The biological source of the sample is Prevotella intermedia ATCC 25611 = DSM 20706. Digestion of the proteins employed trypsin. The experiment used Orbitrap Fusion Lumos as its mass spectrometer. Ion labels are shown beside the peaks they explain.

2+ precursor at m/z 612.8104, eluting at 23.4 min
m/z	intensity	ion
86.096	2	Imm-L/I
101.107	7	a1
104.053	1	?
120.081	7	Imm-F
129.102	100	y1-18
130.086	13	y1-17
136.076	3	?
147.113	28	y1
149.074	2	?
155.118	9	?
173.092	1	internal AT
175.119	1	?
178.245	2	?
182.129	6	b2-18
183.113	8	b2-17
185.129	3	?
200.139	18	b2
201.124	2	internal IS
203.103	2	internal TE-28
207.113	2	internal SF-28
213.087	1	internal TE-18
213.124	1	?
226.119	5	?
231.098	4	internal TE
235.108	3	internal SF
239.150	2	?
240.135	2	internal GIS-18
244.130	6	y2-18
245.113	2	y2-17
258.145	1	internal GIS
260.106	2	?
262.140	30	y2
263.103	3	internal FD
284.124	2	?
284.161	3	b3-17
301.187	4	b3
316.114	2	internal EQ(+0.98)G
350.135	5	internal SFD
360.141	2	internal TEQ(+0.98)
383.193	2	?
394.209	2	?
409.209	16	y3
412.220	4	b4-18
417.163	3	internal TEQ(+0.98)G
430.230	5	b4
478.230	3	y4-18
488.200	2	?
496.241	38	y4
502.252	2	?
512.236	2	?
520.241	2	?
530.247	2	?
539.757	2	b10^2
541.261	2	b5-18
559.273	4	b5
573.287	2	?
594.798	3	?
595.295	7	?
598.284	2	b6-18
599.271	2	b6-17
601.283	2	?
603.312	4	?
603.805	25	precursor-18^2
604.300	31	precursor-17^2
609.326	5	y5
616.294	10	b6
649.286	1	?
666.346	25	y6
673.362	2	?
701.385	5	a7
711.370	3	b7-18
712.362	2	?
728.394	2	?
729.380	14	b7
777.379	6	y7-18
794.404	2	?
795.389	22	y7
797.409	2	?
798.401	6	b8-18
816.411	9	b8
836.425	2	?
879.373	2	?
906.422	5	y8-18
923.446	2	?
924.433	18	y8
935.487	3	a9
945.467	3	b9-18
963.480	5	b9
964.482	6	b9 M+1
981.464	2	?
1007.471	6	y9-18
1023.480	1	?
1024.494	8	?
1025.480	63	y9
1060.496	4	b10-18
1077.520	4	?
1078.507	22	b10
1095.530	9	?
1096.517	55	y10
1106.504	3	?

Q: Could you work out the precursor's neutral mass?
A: 1223.606 Da, found by subtracting 1.00728 from the m/z and multiplying the difference by 2.

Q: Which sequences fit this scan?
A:
1. KATEQ(+0.98)GISFDK | secure

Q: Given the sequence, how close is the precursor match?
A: From the calculated m/z, 612.8090, an error of +2.3 ppm follows.

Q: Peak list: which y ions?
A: y1, y2, y3, y4, y5, y6, y7, y8, y9 and y10.

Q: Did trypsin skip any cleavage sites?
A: 1; cleavage was missed after K1.

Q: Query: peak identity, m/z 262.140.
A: The peak at m/z 262.140 comes from y2, that is, the last 2 residues (DK), charge 1+.